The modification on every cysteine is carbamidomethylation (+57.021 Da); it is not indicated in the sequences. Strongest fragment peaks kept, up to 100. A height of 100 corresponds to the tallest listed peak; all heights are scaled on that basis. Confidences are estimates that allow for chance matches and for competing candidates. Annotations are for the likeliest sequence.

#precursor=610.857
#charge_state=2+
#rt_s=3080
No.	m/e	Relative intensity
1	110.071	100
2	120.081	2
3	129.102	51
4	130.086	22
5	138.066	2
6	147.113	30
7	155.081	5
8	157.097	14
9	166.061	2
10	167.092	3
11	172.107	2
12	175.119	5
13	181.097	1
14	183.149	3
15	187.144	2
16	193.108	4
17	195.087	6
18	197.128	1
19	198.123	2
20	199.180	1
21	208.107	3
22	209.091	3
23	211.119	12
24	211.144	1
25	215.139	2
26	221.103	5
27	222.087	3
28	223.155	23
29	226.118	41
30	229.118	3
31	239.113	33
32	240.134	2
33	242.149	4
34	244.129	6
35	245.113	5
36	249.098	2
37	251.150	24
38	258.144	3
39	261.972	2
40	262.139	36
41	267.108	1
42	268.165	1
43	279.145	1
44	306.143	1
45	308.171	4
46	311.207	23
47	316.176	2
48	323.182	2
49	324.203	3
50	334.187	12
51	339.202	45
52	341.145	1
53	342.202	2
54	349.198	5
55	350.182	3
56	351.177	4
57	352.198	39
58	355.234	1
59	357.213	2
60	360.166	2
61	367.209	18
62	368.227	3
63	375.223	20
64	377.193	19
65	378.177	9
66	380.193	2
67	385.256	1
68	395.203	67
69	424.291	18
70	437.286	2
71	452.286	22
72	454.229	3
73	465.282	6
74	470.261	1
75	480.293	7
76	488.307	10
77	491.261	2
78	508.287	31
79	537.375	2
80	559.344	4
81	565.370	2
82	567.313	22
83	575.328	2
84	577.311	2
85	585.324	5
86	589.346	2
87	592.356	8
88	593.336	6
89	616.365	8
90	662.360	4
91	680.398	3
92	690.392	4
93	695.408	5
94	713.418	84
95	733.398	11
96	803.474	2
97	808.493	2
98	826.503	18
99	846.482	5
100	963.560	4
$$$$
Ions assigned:
- 110.07: imm(H)
- 713.42: y7
- 395.20: b3
- 129.10: a1
- 339.20: internal LPGA
- 226.12: internal PGA
- 352.20: internal THL
- 262.14: y2
- 239.11: internal TH
- 508.29: b4
- 147.11: y1
- 251.15: internal HL
- 223.16: internal HL-CO
- 130.09: y1-NH3
- 567.31: internal PGALLD
- 452.29: internal PGALL
- 375.22: y3
- 377.19: b3-H2O
- 826.50: y8
- 157.10: b1
- 334.19: internal THL-H2O
- 211.12: internal TH-CO
- 733.40: b7
- 488.31: y4
- 616.37: y6
- 480.29: a4
- 244.13: y2-H2O
- 695.41: y7-H2O
- 221.10: internal TH-H2O
- 155.08: internal PG
- 245.11: y2-NH3
- 846.48: b8
- 559.34: y5
- 662.36: b6
- 963.56: y9
- 242.15: internal GAL
- 258.14: b2
- 183.15: internal LP-CO
- 229.12: internal LD
- 342.20: internal LLD
- 240.13: b2-H2O
- 808.49: y8-H2O
- 357.21: y7 2+
- 355.23: internal GALL
- 268.17: internal LPG
- 211.14: internal LP
ID: [Carbamyl]-ITHLPGALLDK
Confidence: 0.99
Alternative assignments: none
PTMs: carbamylation on the N-terminus | Chemical formula: C55H93N15O16 | Calculated mass: 1219.6925 Da | Cleavages seen: 10 of 10 | Organism: Homo sapiens | Measured neutral mass: 1219.699 Da

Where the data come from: Source organism: Homo sapiens. Recorded for this sample: clinical group: histologically normal; time: adult; material: platelets; extract: basic reversed-phase peptide fractionation; method: basic reversed-phase fractionation, LTQ Orbitrap Velos; fraction: 16. Proteolysis: trypsin. Tandem mass spectra were obtained by HCD.